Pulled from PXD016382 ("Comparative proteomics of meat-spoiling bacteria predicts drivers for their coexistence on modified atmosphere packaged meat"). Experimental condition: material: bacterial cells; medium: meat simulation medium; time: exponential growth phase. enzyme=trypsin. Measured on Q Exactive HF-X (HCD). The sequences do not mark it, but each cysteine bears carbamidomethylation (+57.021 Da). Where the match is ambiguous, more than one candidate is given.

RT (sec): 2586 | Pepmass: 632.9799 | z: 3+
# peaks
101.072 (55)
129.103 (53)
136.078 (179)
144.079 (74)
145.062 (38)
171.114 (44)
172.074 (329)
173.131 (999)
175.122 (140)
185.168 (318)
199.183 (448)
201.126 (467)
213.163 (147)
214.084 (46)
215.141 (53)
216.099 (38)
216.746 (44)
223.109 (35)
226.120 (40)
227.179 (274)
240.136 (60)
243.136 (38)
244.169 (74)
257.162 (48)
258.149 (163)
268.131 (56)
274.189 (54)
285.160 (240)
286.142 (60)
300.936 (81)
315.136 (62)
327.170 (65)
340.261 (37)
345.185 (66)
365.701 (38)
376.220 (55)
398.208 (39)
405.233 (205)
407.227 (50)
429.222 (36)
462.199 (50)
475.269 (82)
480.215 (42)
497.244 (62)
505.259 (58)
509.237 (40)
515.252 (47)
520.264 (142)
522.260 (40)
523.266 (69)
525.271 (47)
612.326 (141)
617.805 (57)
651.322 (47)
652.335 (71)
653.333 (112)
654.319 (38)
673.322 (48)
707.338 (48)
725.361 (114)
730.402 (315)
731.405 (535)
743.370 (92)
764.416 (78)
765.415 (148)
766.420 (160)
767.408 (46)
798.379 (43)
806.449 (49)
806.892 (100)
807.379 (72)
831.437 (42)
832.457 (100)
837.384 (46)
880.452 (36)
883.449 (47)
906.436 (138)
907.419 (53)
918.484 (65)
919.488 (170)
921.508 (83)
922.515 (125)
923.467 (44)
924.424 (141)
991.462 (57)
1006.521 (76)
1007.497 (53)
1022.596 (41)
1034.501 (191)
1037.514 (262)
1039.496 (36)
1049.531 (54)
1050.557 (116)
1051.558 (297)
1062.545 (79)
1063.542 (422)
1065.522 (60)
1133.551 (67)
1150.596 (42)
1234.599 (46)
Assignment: NGIYSQTVQYMHSNVR (99%)
Modifications: none
Calculated monoisotopic mass: 1895.8948 Da
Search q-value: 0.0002
Peak identities:
Imm-Q 101.072
Imm-Y 136.078
a2+ 144.079
b2+ 172.074
y1+ 175.122
a3+ 257.162
b3-NH3+ 268.131
y2+ 274.189
b3+ 285.160
y4+ 475.269
int(YSQT) 480.215
y8-NH3++ 509.237
y5+ 612.326
y10++ 617.805
y11-NH3++ 673.322
y12++ 725.361
y6+ 743.370
y13-NH3++ 798.379
y13++ 806.892
y15-NH3++ 883.449
y7+ 906.436
y8+ 1034.501
y9+ 1133.551
y10+ 1234.599